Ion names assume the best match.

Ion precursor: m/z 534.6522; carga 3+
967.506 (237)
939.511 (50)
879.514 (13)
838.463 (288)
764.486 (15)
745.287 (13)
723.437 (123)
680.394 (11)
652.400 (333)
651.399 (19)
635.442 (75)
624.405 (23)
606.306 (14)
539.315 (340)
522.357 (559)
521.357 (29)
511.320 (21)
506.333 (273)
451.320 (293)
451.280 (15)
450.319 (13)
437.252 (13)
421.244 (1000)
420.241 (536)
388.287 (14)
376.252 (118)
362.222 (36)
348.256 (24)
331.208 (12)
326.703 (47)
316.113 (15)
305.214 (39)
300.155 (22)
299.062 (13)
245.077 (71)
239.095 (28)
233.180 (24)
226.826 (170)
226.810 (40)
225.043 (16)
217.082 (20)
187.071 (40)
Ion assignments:
  187.071 internal AD
  217.082 internal DE-CO
  245.077 internal DE
  300.155 internal LAD
  305.214 whole tag
  316.113 internal ADE
  348.256 a1+
  376.252 b1+
  451.320 y1+
  511.320 a2+
  522.357 y2+
  539.315 b2+
  624.405 a3+
  635.442 y3+
  652.400 b3+
  723.437 b4+
  764.486 y4+
  838.463 b5+
  879.514 y5+
  939.511 a6+
  967.506 b6+
Best candidate: (tmtpro)-AYLADEIAK(tmtpro) (0.99)
Mods: a TMTpro tag on the N-terminus and a TMTpro tag on K9 | Chemical formula: C61[13C]14H122N12[15N]4O21 | Theoretical neutral mass: 1600.9322 Da | Bonds covered: 8 of 8 | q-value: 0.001 | Neutral mass: 1600.935 Da

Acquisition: The protein sample was treated with trypsin for digestion. Mass spectrometer used: Orbitrap Fusion Lumos.